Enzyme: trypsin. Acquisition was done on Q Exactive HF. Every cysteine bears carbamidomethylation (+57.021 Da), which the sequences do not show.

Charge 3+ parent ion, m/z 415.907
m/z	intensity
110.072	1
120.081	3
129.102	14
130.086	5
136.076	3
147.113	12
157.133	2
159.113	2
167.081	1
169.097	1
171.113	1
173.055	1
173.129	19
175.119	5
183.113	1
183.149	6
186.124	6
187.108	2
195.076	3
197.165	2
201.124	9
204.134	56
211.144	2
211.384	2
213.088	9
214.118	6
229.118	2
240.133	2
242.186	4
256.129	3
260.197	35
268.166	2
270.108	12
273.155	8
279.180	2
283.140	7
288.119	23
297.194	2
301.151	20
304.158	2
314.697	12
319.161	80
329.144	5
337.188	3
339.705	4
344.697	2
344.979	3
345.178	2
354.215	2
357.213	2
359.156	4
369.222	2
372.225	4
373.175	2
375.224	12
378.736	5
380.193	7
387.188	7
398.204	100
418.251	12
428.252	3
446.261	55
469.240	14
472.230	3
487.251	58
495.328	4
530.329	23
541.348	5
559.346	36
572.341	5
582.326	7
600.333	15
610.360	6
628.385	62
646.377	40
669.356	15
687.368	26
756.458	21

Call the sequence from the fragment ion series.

A precursor at m/z 415.907 with charge 3+ means a neutral mass of 1244.699 Da.

Stepping through the y ions from the C-terminus, beginning from water plus a proton (19.018):
y1 147.113: +128.095 = K
y2 260.197: +113.084 = L/I
y3 375.224: +115.027 = D
y4 446.261: +71.037 = A
y5 559.346: +113.085 = L/I
y6 646.377: +87.031 = S
What remains between the final y ion and the whole peptide (MH+)? 599.33 = a gap (residues unknown)

b fragments, read from the N-terminus, starting with one proton (1.007):
b? 372.225: +371.218 = a gap (residues unknown)
b? 487.251: +115.026 = D
b? 600.333: +113.082 = L/I
b? 687.368: +87.035 = S

These steps get as far as <gap 371.218>DLSLADLK, leaving the gaps open. Mass does not tell L from I, so L stands for either.

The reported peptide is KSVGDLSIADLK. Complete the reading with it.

KSVG weighs 371.217, for the gap of 371.218.
Peptide mass: 1244.698 Da (calculated).

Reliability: 99%
Peak labels: 487.251 b5; 446.261 y4; 646.377 y6; 559.346 y5; 260.197 y2; 687.368 b7; 600.333 b6; 669.356 b7-18; 129.102 y1-18; 469.240 b5-18; 147.113 y1; 375.224 y3; 582.326 b6-18; 387.188 internal SIAD; 572.341 a6; 130.086 y1-17; 359.156 internal SVGD; 242.186 y2-18; 372.225 b4; 428.252 y4-18; 357.213 y3-18; 373.175 internal GDLS; 354.215 b4-18; 297.194 b3-18